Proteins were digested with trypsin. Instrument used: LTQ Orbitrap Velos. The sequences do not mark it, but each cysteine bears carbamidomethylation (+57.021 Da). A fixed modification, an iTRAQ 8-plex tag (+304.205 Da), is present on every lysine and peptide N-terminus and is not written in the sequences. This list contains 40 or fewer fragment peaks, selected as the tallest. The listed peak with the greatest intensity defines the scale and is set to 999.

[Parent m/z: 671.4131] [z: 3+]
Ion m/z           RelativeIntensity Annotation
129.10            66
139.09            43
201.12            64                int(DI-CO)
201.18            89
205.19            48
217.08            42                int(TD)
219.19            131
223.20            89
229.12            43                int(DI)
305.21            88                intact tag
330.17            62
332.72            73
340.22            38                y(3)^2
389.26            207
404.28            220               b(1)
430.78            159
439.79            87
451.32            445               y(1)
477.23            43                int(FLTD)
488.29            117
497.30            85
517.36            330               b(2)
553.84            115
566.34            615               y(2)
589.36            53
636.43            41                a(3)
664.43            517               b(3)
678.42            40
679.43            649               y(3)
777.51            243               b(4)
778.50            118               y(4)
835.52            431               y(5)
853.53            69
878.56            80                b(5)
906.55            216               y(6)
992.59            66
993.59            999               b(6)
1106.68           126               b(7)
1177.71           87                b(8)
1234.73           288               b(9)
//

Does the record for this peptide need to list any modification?
No, nothing to report.

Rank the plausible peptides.
VLFLTDIAGVLDK
ID confidence: 99%

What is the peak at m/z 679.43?
Ion: y(3). m/z: 679.43. Corresponds to the last 3 residues (LDK), charge 1+.